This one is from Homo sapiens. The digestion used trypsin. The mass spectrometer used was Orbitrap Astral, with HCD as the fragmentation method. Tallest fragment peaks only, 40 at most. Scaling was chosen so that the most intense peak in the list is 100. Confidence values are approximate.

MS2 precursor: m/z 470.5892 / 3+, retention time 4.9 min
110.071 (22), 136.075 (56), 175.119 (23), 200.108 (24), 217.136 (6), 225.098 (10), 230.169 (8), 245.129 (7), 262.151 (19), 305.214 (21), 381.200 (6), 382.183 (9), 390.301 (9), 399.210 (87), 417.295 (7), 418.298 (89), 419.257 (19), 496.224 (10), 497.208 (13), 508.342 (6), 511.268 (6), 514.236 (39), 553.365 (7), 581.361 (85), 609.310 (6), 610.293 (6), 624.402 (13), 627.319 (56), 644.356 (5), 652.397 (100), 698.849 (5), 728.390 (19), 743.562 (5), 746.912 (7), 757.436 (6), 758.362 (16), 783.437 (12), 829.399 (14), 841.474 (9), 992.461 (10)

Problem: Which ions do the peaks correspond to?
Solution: 175.12 -> y(1) +R, 262.15 -> y(2) +S, 399.21 -> y(3) +H, 200.11 -> y(3) 2+, 514.24 -> y(4) +D, 627.32 -> y(5) +L, 758.36 -> y(6) +M, 829.40 -> y(7) +A, 992.46 -> y(8) +Y, 418.30 -> b(1) +[TMTpro]-L, 581.36 -> b(2) +Y, 652.40 -> b(3) +A, 783.44 -> b(4) +M, 381.20 -> y(3)-H2O, 382.18 -> y(3)-NH3, 496.22 -> y(4)-H2O, 497.21 -> y(4)-NH3, 609.31 -> y(5)-H2O, 610.29 -> y(5)-NH3, 390.30 -> a(1), 553.37 -> a(2), 624.40 -> a(3), 225.10 -> internal HS, 110.07 -> immonium H, 136.08 -> immonium Y, 305.21 -> cleaved tag

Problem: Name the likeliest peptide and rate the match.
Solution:
* [TMTpro]-LYAMLDHSR (prob. 99%)

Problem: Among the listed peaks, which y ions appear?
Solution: y1, y2, y3, y4, y5, y6, y7 and y8.

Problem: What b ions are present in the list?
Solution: b1, b2, b3 and b4.